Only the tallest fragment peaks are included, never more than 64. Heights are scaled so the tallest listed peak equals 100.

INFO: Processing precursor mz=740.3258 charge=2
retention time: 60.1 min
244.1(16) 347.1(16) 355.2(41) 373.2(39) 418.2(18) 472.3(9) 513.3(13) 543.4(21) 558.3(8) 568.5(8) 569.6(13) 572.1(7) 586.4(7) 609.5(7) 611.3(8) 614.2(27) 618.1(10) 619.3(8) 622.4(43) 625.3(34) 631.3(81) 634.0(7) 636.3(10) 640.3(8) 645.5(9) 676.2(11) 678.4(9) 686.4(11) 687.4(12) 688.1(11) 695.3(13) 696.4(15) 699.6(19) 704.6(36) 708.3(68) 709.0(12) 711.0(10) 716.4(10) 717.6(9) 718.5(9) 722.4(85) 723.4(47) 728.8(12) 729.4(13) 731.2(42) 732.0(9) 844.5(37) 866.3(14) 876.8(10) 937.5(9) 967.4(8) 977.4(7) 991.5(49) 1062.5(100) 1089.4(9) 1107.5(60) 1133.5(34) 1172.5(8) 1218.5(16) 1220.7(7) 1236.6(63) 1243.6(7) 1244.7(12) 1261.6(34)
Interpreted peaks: y2 = 244.1; b3 = 347.1; y3 = 373.2; b4 = 418.2; b5-NH3 = 472.3; y5 = 543.4; y11-H2O++ = 558.3; y6 = 614.2; b6-H2O = 618.1; y12++ = 631.3; b6 = 636.3; y7 = 729.4; parent-H2O++ = 731.2; y8 = 844.5; b8 = 866.3; b9 = 937.5; b10-NH3 = 977.4; y9 = 991.5; y10 = 1062.5; b11-H2O = 1089.4; b11 = 1107.5; y11 = 1133.5; b12-H2O = 1218.5; b12 = 1236.6; y12-H2O = 1243.6; y12 = 1261.6
Peptide: AM[+15.9949]QAAM[+15.9949]DDAGIEPK
Est. probability: 0.99
Chemical formula: C59H98N16O24S2
Share of listed intensity explained: 53%

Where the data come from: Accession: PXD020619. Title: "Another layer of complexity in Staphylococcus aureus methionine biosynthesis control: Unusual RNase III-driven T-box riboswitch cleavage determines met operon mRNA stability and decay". Organism: Staphylococcus aureus subsp. aureus str. Newman. Digestion enzyme: trypsin. Fragmentation = CID. The fragment scans are low resolution (about ±0.5 m/z).